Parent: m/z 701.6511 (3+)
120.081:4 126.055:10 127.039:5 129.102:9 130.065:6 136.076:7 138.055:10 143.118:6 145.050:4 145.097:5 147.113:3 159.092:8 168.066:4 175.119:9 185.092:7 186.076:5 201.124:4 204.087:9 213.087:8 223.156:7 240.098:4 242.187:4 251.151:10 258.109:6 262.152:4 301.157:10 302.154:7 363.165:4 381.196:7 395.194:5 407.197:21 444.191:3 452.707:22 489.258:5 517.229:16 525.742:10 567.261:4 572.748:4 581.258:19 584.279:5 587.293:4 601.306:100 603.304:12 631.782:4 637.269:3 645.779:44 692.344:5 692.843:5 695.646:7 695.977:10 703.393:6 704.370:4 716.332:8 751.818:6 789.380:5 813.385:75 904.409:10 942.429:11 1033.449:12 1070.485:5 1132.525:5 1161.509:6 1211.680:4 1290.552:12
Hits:
1) HLTHNWDEQEPDPNQSR (prob. 0.99)
Formula: C88H127N29O32
Monoisotopic mass: 2101.9202 Da
Error: +5.4 ppm
Share of listed intensity explained: 76%
Bonds covered: 12 of 16
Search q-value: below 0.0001
Source protein: Homogentisate 1,2-dioxygenase (101747176, A0A8R2AMS2)
Protein's organism: Bombyx mori
Peak identities:
mz,ion
601.31,y5
813.39,y7
645.78,b10^2
452.71,b7^2
407.20,y7^2
581.26,b9^2
517.23,b8^2
603.30,b5
1290.55,b10
1033.45,b8
942.43,y8
695.98,prec-17^3
251.15,b2
301.16,y5^2
904.41,b7
175.12,y1
213.09,internal-PD
159.09,Imm-W
716.33,y6
223.16,a2
302.15,b5^2
185.09,internal-PD-28
695.65,prec-18^3
1161.51,b9
258.11,internal-EQ
751.82,b12^2
489.26,b4
789.38,b6
395.19,b6^2
584.28,y5-17
1070.49,y9
262.15,y2
240.10,internal-EQ-18
572.75,b9-17^2
637.27,b10-17^2
444.19,b7-17^2

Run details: The sample comes from Bombyx mori. Sample conditions: extract: HILIC glycopeptide enrichment, trypsin in-solution digest. The protease here was trypsin. The mass spectrometer used was Q Exactive HF, with HCD as the fragmentation method.